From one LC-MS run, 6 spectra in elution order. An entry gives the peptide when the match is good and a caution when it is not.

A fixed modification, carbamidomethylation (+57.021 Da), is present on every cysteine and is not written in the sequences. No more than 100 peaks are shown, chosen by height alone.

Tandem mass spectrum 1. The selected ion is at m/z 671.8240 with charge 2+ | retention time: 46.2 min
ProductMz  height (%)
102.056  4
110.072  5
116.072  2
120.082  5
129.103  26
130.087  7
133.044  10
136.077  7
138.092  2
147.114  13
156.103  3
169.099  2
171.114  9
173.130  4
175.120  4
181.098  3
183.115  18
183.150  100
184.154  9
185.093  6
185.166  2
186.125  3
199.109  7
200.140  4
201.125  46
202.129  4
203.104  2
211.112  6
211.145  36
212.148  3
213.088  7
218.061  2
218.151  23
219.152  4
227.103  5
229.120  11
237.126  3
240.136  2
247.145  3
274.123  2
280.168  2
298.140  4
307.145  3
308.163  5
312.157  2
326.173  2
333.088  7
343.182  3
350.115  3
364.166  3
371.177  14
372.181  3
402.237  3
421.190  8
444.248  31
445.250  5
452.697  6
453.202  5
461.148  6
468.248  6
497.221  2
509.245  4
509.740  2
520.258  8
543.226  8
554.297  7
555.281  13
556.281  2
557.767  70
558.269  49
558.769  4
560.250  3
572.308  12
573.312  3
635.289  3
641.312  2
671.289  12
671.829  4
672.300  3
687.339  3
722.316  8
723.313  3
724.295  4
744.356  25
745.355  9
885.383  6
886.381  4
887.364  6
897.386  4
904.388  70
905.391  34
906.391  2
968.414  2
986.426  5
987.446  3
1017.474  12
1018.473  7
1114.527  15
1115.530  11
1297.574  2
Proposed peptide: Q(+0.98)VPICGDQPEAK (0.99)
Mods: deamidation on Q1
Intensity explained: 80%
Cleavages seen: 9 of 11
Peak annotations: 102.056 a1, 129.103 y1-H2O, 130.087 y1-NH3, 133.044 imm. C(cam), 147.114 y1, 183.150 PI-CO internal, 184.154 PI-CO internal isotope, 199.109 PE-CO internal, 200.140 y2-H2O, 201.125 a2, 202.129 a2 isotope, 211.112 b2-H2O, 211.145 PI internal, 212.148 PI internal isotope, 218.061 CG internal, 218.151 y2, 219.152 y2 isotope, 227.103 PE internal, 229.120 b2, 274.123 IC internal, 298.140 PEA internal, 308.163 b3-H2O, 326.173 b3, 333.088 CGD internal, 364.166 y7-NH3++, 371.177 PIC internal, 372.181 PIC internal isotope, 444.248 y4, 445.250 y4 isotope, 452.697 y8++, 453.202 y8++ isotope, 461.148 CGDQ internal, 509.245 y9++, 543.226 PICGD internal, 554.297 y5-H2O, 555.281 y5-NH3, 556.281 y5-NH3 isotope, 557.767 y10++, 558.269 y10++ isotope, 558.769 y10++ 2nd isotope, 572.308 y5, 573.312 y5 isotope, 671.289 PICGDQ internal, 687.339 y6, 744.356 y7, 745.355 y7 isotope, 887.364 y8-NH3, 904.388 y8, 905.391 y8 isotope, 906.391 y8 2nd isotope, 1017.474 y9, 1018.473 y9 isotope, 1114.527 y10, 1115.530 y10 isotope

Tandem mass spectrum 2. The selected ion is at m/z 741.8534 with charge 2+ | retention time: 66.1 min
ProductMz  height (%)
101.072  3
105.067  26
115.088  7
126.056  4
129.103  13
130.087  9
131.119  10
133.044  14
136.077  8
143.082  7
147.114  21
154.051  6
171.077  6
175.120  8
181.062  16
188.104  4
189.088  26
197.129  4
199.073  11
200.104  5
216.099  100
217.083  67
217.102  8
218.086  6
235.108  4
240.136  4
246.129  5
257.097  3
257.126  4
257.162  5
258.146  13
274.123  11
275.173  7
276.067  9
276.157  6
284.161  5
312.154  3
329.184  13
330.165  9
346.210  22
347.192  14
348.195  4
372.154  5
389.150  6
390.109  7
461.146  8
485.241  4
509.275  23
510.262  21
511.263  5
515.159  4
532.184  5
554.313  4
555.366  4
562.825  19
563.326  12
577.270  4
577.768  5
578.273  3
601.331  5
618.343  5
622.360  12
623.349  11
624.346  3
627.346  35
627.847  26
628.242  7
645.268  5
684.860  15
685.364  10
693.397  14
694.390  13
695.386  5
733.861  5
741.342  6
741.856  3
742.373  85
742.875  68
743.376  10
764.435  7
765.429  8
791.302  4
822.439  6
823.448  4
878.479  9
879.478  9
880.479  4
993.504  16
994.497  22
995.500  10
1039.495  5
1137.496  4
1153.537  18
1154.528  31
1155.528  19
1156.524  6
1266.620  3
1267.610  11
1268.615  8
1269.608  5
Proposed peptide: SQ(+0.98)ICDNAALYAQK (0.65); alternatively SQICDN(+0.98)AALYAQK (0.35)
The site of the modification is ambiguous.
Peak annotations, assuming the first: 101.072 imm. Q, 129.103 y1-H2O, 130.087 y1-NH3, 133.044 imm. C(cam), 136.077 imm. Y, 147.114 y1, 189.088 a2, 199.073 b2-H2O, 217.083 b2, 218.086 b2 isotope, 257.126 NAA internal, 257.162 y2-H2O, 258.146 y2-NH3, 275.173 y2, 312.154 b3-H2O, 329.184 y3-NH3, 330.165 b3, 346.210 y3, 348.195 ALY internal, 372.154 DNAA internal, 389.150 ICD internal, 390.109 CDN internal, 461.146 CDNA internal, 509.275 y4, 577.270 y10++, 577.768 y10++ isotope, 578.273 y10++ 2nd isotope, 622.360 y5, 693.397 y6, 741.856 precursor++, 764.435 y7, 878.479 y8, 879.478 y8 isotope, 880.479 y8 2nd isotope, 993.504 y9, 1137.496 b10, 1153.537 y10, 1266.620 y11

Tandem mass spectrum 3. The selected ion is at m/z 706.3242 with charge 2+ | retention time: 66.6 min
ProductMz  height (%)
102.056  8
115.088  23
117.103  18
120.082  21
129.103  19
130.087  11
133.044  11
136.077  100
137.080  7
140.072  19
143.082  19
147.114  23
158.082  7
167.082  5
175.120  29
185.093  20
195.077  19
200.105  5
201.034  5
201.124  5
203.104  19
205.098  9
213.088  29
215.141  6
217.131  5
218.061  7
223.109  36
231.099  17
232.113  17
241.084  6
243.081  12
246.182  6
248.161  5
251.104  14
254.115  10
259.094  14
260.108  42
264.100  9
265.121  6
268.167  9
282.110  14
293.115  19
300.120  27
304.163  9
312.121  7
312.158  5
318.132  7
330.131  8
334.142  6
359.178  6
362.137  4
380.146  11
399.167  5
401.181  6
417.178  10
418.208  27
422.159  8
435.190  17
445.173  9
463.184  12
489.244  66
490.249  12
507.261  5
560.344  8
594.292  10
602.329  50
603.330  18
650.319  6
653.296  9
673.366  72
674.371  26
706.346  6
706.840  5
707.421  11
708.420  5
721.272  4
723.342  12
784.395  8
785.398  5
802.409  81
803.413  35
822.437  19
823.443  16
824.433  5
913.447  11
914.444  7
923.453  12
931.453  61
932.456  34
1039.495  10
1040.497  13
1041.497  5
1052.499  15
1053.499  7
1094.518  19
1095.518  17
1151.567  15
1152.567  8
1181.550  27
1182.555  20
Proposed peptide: ETSYEEALANQ(+0.98)R (0.99)
Mods: deamidation on Q11
Intensity explained: 61%
Cleavages seen: 10 of 11
Peak annotations: 102.056 a1, 136.077 imm. Y, 137.080 imm. Y isotope, 175.120 y1, 203.104 a2, 213.088 b2-H2O, 223.109 SY-CO internal, 231.099 b2, 241.084 EE-H2O internal, 251.104 SY internal, 259.094 EE internal, 265.121 YE-CO internal, 293.115 YE internal, 300.120 b3-H2O, 304.163 y2, 312.121 EEA-H2O internal, 318.132 b3, 330.131 EEA internal, 362.137 SYE-H2O internal, 380.146 SYE internal, 401.181 y3-NH3, 418.208 y3, 422.159 YEE internal, 463.184 b4-H2O, 489.244 y4, 490.249 y4 isotope, 602.329 y5, 603.330 y5 isotope, 673.366 y6, 674.371 y6 isotope, 721.272 b6-H2O, 784.395 y7-H2O, 785.398 y7-H2O isotope, 802.409 y7, 803.413 y7 isotope, 913.447 y8-H2O, 914.444 y8-H2O isotope, 931.453 y8, 932.456 y8 isotope, 1094.518 y9, 1095.518 y9 isotope, 1181.550 y10, 1182.555 y10 isotope

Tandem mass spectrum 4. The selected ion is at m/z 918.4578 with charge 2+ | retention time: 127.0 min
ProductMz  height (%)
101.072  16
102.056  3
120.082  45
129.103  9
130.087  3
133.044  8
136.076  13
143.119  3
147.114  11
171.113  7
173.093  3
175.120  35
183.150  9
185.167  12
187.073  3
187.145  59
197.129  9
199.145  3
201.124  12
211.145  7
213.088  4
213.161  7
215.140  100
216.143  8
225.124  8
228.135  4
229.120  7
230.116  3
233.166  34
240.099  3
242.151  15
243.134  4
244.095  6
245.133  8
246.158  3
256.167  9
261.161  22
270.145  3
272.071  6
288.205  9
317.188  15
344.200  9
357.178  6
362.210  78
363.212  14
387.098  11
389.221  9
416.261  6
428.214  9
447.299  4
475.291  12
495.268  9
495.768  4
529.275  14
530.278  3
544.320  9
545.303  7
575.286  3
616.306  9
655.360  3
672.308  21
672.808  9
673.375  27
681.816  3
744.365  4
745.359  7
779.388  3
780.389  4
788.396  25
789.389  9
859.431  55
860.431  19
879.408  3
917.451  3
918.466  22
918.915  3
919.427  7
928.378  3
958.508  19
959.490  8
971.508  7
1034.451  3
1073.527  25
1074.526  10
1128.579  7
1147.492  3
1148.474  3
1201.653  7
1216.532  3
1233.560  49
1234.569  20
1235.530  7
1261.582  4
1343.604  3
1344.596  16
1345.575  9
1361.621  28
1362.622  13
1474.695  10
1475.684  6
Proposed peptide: TLFIQCDVADQ(+0.98)QQLR (0.65); alternatively TLFIQCDVADQQ(+0.98)QLR (0.35)
The site of the modification is ambiguous.
Peak annotations, assuming the first: 101.072 imm. Q, 120.082 imm. F, 133.044 imm. C(cam), 143.119 VA-CO internal, 171.113 VA internal, 175.120 y1, 187.073 AD internal, 187.145 a2, 197.129 b2-H2O, 215.140 b2, 216.143 b2 isotope, 233.166 LF-CO internal, 242.151 IQ internal, 261.161 LF internal, 288.205 y2, 344.200 b3-H2O, 362.210 b3, 363.212 b3 isotope, 389.221 FIQ internal, 416.261 y3, 447.299 a4, 475.291 b4, 544.320 y4, 672.308 y11-H2O++, 672.808 y11-H2O++ isotope, 673.375 y5, 788.396 y6, 859.431 y7, 860.431 y7 isotope, 958.508 y8, 1073.527 y9, 1074.526 y9 isotope, 1216.532 y10-NH3, 1233.560 y10, 1234.569 y10 isotope, 1343.604 y11-H2O, 1344.596 y11-NH3, 1361.621 y11, 1362.622 y11 isotope, 1474.695 y12

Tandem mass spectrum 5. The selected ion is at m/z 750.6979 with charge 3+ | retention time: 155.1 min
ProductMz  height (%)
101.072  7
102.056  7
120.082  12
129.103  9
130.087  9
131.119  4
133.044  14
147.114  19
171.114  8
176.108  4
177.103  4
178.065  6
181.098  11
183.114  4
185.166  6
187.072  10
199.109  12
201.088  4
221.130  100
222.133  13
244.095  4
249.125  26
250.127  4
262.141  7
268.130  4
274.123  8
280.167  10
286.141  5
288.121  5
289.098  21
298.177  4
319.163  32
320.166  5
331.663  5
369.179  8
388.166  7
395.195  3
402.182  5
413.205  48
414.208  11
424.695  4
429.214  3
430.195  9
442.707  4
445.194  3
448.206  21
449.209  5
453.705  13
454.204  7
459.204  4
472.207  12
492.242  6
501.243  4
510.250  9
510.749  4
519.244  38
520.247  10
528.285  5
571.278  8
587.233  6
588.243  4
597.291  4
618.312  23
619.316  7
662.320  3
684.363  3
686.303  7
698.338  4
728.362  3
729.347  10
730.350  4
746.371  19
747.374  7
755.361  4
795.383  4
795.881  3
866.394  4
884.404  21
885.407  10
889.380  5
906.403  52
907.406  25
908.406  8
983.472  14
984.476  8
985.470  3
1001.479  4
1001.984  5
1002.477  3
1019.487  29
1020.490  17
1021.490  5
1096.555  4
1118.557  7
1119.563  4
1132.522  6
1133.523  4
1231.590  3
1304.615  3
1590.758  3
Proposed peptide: TFPTVN(+0.98)PSTGEVICQVAEGDK (0.99)
Mods: deamidation on N6
Intensity explained: 84%
Cleavages seen: 13 of 20
Peak annotations: 101.072 imm. Q, 102.056 imm. E, 120.082 imm. F, 129.103 y1-H2O, 130.087 y1-NH3, 133.044 imm. C(cam), 147.114 y1, 171.114 VA internal, 181.098 PT-H2O internal, 187.072 GE internal, 199.109 PT internal, 201.088 AE internal, 221.130 a2, 222.133 a2 isotope, 249.125 b2, 250.127 b2 isotope, 262.141 y2, 268.130 PST-H2O internal, 274.123 IC internal, 280.167 PTV-H2O internal, 286.141 PST internal, 288.121 TGE internal, 289.098 CQ internal, 298.177 PTV internal, 319.163 y3, 320.166 y3 isotope, 388.166 CQV internal, 402.182 ICQ internal, 413.205 PTVN(+0.98) internal, 414.208 PTVN(+0.98) internal isotope, 429.214 b4-H2O, 430.195 y4-H2O, 445.194 y8-NH3++, 448.206 y4, 449.209 y4 isotope, 453.705 y8++, 454.204 y8++ isotope, 459.204 CQVA internal, 472.207 PSTGE internal, 501.243 y9-H2O++, 510.250 y9++, 510.749 y9++ isotope, 519.244 y5, 520.247 y5 isotope, 528.285 b5-H2O, 571.278 PSTGEV internal, 597.291 PTVN(+0.98)PS internal, 618.312 y6, 619.316 y6 isotope, 728.362 y7-H2O, 729.347 y7-NH3, 730.350 y7-NH3 isotope, 746.371 y7, 747.374 y7 isotope, 795.383 y15++, 795.881 y15++ isotope, 889.380 y8-NH3, 906.403 y8, 907.406 y8 isotope, 908.406 y8 2nd isotope, 1001.479 y19++, 1001.984 y19++ isotope, 1019.487 y9, 1020.490 y9 isotope, 1021.490 y9 2nd isotope, 1118.557 y10, 1119.563 y10 isotope, 1132.522 b11, 1133.523 b11 isotope, 1231.590 b12, 1304.615 y12

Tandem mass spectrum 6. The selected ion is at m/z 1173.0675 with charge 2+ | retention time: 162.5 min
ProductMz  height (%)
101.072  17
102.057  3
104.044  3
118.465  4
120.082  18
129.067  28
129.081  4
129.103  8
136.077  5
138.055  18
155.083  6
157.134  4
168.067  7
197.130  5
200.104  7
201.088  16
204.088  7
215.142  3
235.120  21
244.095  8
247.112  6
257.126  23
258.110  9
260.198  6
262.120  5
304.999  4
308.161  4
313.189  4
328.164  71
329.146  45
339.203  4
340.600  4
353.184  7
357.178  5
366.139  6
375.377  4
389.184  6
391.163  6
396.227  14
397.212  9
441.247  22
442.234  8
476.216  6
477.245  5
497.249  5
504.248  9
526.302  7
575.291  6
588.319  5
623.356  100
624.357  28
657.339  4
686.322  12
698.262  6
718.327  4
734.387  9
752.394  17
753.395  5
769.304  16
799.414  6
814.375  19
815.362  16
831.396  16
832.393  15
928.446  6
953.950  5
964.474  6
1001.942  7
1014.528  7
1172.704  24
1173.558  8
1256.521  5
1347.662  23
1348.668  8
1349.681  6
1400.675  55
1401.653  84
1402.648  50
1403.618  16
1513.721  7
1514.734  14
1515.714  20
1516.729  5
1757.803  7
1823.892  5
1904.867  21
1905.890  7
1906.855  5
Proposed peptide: GAQAIFN(+0.98)ELPCEYVEPHELK (0.99)
Mods: deamidation on N7
Intensity explained: 48%
Cleavages seen: 12 of 19
Peak annotations: 101.072 a2, 102.057 imm. E, 120.082 imm. F, 129.067 b2, 129.103 y1-H2O, 136.077 imm. Y, 200.104 AQ internal, 235.120 PH internal, 257.126 b3, 260.198 y2, 313.189 QAI internal, 328.164 b4, 441.247 b5, 477.245 PHEL internal, 526.302 y4, 588.319 b6, 623.356 y5, 624.357 y5 isotope, 686.322 b7-NH3, 734.387 y6-H2O, 752.394 y6, 753.395 y6 isotope, 814.375 b8-H2O, 815.362 b8-NH3, 928.446 b9-NH3, 1014.528 y8, 1400.675 y11, 1513.721 y12, 1757.803 y14, 1904.867 y15

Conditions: The sample was prepared from Homo sapiens. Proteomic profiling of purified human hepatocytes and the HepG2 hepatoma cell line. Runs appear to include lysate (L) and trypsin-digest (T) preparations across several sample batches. Recorded for this sample: method: Q Exactive, LC-MS/MS. enzyme=trypsin. Precursors were fragmented using HCD.